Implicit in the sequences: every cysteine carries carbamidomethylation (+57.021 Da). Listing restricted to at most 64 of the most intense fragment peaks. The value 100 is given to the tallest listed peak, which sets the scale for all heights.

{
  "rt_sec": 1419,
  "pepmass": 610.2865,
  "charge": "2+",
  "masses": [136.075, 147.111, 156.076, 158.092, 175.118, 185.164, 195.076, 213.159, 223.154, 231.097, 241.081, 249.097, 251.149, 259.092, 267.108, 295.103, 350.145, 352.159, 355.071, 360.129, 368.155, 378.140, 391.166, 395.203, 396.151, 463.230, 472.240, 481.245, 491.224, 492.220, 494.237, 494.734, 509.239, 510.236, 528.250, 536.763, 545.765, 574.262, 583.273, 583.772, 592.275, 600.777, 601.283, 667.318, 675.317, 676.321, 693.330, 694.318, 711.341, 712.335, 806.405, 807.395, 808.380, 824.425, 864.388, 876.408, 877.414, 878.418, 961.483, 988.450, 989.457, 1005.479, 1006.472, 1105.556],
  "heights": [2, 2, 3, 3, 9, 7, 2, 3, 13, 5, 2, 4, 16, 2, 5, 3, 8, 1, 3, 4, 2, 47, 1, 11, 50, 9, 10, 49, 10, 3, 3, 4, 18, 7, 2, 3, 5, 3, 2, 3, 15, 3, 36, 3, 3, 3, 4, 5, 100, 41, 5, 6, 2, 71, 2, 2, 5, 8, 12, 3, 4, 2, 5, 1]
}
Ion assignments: y1 at 175.118, y3 at 395.203, y7 at 824.425, y8 at 961.483, y8²⁺ at 481.245, y9²⁺ at 545.765, b2 at 259.092, b3 at 396.151, b4 at 509.239, y1-NH3 at 158.092, y4-NH3 at 492.220, y6-NH3 at 694.318, y7-NH3 at 807.395, y8-H2O²⁺ at 472.240, y9-H2O²⁺ at 536.763, b2-H2O at 241.081, b3-H2O at 378.140, b4-H2O at 491.224, b5-H2O at 592.275, b8-H2O at 864.388, a2 at 231.097, a3 at 368.155, precursor-H2O²⁺ at 601.283, HL-CO internal at 223.154, EH-H2O internal at 249.097, HL internal at 251.149, EH internal at 267.108, imm Y at 136.075
Possible identities:
1. EEHLTTNGYR, near certain
Chemical formula: C51H78N16O19
Calculated mass: 1218.5629 Da
Bonds covered: 6 of 9
Protein: Sortilin (SORT1, Q99523)
Position in protein: 707-716
Taxon: Homo sapiens
Stretches of unproven order: T5-N7, G8-Y9

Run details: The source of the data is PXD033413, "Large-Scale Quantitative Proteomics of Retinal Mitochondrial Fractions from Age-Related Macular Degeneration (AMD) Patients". Source species: Homo sapiens. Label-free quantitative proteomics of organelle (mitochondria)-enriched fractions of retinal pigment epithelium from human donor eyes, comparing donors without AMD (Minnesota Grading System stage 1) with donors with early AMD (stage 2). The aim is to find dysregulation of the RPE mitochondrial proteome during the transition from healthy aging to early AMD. The peptides result from digestion with trypsin. The spectra were recorded on Orbitrap Fusion Lumos.